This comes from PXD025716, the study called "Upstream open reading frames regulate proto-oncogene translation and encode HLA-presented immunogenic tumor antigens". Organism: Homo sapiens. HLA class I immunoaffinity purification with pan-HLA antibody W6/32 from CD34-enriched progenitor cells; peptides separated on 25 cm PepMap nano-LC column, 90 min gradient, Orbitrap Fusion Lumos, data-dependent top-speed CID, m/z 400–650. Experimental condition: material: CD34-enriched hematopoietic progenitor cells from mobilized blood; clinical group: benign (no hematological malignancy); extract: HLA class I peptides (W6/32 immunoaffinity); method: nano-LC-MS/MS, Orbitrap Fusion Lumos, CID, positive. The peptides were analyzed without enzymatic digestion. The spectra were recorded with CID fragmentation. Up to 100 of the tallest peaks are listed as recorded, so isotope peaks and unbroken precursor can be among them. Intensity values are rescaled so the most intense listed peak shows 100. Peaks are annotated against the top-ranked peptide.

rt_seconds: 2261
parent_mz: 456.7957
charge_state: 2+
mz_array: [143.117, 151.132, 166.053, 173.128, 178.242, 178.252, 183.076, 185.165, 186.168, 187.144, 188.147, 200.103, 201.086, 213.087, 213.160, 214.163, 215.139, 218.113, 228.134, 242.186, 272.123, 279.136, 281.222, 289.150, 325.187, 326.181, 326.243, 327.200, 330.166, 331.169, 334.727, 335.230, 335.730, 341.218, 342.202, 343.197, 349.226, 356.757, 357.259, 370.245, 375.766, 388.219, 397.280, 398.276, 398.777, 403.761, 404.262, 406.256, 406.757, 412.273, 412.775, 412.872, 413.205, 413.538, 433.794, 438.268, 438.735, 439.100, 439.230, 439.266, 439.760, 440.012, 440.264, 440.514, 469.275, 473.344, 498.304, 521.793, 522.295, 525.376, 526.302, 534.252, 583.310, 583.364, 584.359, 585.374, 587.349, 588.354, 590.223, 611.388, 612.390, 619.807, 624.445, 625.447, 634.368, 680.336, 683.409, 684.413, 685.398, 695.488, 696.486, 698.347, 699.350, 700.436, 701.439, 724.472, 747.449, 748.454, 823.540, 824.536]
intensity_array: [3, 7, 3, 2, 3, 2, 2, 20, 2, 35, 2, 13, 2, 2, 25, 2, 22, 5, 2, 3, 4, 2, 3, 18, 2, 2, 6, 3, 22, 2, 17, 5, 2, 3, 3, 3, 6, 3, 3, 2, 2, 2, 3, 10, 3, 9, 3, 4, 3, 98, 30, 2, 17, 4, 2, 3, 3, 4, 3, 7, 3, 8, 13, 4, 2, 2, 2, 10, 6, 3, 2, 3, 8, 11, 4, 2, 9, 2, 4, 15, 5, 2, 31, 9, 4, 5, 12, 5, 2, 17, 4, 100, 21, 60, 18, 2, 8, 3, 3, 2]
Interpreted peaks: 185.165 = a2+ | 186.168 = a2+ iso1 | 200.103 = y2-H2O+ | 201.086 = y2-NH3+ | 213.160 = b2+ | 214.163 = b2+ iso1 | 218.113 = y2+ | 242.186 = internal LK | 272.123 = y3-NH3+ | 289.150 = y3+ | 326.243 = b3+ | 370.245 = internal KAVA | 388.219 = y4+ | 403.761 = b8-NH3++ | 404.262 = b8-NH3++ iso1 | 412.273 = b8++ | 412.775 = b8++ iso1 | 525.376 = b5+ | 587.349 = y6+ | 588.354 = y6+ iso1 | 624.445 = b6+ | 625.447 = b6+ iso1 | 683.409 = y7-NH3+ | 684.413 = y7-NH3+ iso1 | 695.488 = b7+ | 696.486 = b7+ iso1 | 700.436 = y7+ | 701.439 = y7+ iso1 | 823.540 = b8+ | 824.536 = b8+ iso1
Sequences that fit:
- VLLKAVAQA (confidence 99%)
Mods: none
Elemental formula: C42H77N11O11
Monoisotopic mass: 911.5804 Da
Precursor error: -3.9 ppm
Explained intensity: 46%
Protein: DNA ligase 1 (LIG1, P18858)
Taxon: Homo sapiens
Precursor neutral mass: 911.577 Da
Stretches of unproven order: V1-L2, K4-A5
Probably mixed in: TLDGSLHAV (2+, m/z 456.74): 215.139 = b2+ | 326.181 = y3+ | 330.166 = b3+ | 439.266 = y4+ | 526.302 = y5+ | 698.347 = y7+